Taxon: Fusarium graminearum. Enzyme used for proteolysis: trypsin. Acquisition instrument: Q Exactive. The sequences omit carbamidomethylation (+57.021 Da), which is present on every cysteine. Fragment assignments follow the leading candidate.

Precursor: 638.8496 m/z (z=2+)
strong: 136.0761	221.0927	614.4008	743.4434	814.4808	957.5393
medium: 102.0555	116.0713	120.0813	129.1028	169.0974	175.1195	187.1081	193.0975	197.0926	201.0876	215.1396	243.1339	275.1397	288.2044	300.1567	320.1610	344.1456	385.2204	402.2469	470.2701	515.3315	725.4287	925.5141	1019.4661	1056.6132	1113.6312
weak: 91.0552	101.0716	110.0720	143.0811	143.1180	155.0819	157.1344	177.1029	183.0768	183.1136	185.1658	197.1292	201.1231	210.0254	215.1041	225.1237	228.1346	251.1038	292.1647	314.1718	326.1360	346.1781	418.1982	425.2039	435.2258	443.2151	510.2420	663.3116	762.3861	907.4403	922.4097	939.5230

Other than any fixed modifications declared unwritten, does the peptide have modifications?
Yes. What should be reported: methylation on E4.

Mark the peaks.
y1 at 175.12 | y2 at 288.20 | y3 at 402.25 | y4 at 515.33 | y5 at 614.40 | y6 at 743.44 | y7 at 814.48 | y8 at 957.54 | y9 at 1056.61 | y10 at 1113.63 | b2 at 221.09 | b3 at 320.16 | y3-NH3 at 385.22 | y6-H2O at 725.43 | y8-H2O at 939.52 | y8-H2O^2+ at 470.27 | a2 at 193.10 | a3 at 292.16 | int(AE-H2O) at 183.08 | int(E(+14.02)A-CO) at 187.11 | int(E(+14.02)A-H2O) at 197.09 | int(AE) at 201.09 | int(E(+14.02)A) at 215.10 | int(VE(+14.02)-CO) at 215.14 | int(VE(+14.02)-H2O) at 225.12 | int(IN) at 228.13 | int(VE(+14.02)) at 243.13 | int(GVE(+14.02)) at 300.16 | int(VE(+14.02)A) at 314.17 | int(E(+14.02)AE-H2O) at 326.14 | int(E(+14.02)AE) at 344.15 | int(VE(+14.02)AE) at 443.22 | imm E at 102.06 | imm Y at 136.08

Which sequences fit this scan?
1. YGVE(+14.02)AEVINLR (prob. 0.90)

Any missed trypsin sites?
None.

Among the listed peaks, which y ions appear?
y1, y2, y3, y4, y5, y6, y7, y8, y9 and y10.

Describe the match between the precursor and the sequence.
theoretical_mz=638.8484; error=+1.8 ppm.

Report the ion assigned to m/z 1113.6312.
Ion: y10. m/z: 1113.6312. Corresponds to the last 10 residues (GVEAEVINLR), charge 1+.